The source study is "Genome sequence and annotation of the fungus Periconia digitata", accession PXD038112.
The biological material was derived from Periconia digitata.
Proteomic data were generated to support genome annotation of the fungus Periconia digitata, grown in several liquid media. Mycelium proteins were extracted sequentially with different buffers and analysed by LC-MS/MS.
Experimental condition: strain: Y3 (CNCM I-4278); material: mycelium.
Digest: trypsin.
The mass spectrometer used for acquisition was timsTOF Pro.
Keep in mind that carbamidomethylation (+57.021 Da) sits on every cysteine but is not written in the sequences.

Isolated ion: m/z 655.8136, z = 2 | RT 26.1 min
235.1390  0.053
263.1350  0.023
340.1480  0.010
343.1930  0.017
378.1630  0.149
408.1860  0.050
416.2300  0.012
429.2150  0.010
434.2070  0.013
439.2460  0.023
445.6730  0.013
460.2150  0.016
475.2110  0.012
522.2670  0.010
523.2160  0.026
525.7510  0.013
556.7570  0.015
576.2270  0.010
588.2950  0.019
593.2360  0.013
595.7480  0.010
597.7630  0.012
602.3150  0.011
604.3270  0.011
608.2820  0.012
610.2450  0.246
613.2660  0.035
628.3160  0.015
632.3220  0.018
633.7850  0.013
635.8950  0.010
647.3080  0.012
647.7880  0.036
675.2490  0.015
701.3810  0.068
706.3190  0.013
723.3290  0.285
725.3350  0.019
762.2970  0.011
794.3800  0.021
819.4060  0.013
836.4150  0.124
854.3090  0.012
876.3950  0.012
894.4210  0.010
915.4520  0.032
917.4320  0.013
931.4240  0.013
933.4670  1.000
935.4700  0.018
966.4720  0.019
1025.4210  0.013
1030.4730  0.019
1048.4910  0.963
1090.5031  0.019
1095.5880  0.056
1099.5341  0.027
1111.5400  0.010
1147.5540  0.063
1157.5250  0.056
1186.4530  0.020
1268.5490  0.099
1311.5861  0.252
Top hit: YVDPLISDTCK
Assignment confidence: 0.99
Competing matches: none
Modified residues: only the fixed ones
Explained intensity: 75%
Cleavages seen: 8 of 10
Protein match: 1,3-beta-glucanosyltransferase (PDIGIT_LOCUS12004, A0A9W4XPG9)
Residues: 64-74
Protein's organism: Periconia digitata
Observed mass: 1309.613 Da
Fragment assignments:
933.4670	y8
1048.4910	y9
723.3290	y6
610.2450	y5
378.1630	b3
836.4150	y7
701.3810	b6
1147.5540	y10
235.1390	a2
408.1860	y3
915.4520	y8-H2O
523.2160	y4
263.1350	b2
1030.4730	y9-H2O
588.2950	b5
819.4060	y7-NH3
706.3190	y6-NH3
647.3080	p-NH3^2+
475.2110	b4